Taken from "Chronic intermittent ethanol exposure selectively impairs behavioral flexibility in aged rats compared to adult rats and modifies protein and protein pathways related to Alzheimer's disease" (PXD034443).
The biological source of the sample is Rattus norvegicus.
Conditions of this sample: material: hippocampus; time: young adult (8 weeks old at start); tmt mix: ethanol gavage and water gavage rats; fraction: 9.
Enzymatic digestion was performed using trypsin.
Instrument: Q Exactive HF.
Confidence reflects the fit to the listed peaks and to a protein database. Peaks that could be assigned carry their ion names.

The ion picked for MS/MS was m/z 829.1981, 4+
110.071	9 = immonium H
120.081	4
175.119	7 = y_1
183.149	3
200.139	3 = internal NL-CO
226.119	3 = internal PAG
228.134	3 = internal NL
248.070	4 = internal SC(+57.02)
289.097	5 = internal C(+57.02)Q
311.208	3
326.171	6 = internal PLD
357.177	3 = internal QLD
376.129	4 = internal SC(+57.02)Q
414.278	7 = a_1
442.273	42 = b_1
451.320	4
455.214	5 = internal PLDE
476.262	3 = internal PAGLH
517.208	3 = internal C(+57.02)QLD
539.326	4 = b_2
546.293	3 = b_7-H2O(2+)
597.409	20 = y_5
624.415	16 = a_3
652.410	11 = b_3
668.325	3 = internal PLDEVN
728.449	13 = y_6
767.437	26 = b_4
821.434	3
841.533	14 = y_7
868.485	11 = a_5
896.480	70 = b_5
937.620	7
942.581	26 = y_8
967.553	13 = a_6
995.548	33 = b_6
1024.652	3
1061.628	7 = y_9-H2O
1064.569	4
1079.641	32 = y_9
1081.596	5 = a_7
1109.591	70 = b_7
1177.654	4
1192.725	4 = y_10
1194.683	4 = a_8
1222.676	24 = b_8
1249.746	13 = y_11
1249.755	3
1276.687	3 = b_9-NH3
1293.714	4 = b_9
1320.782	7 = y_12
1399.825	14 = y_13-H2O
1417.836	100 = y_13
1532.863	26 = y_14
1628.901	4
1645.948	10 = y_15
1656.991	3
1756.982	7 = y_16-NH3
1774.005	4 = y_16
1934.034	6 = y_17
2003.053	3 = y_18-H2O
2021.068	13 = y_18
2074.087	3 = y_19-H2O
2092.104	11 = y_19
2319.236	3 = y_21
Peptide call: (+304.21)-HPLDEVNLASC(+57.02)QLDPAGLHTLMPVLLR (confident, 99%)
Modified residues: a TMTpro tag on the N-terminus and carbamidomethylation on C11
Formula: C140[13C]7H242N38[15N]2O42S2
Mass error: -0.4 ppm
Matched intensity: 94%
Bonds covered: 23 of 26
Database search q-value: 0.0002
Protein match: NLR family member X1 (Nlrx1, Q5FVQ8)
Protein positions: 723-749
Neutral mass: 3312.763 Da
Stretches of unproven order: P23-L26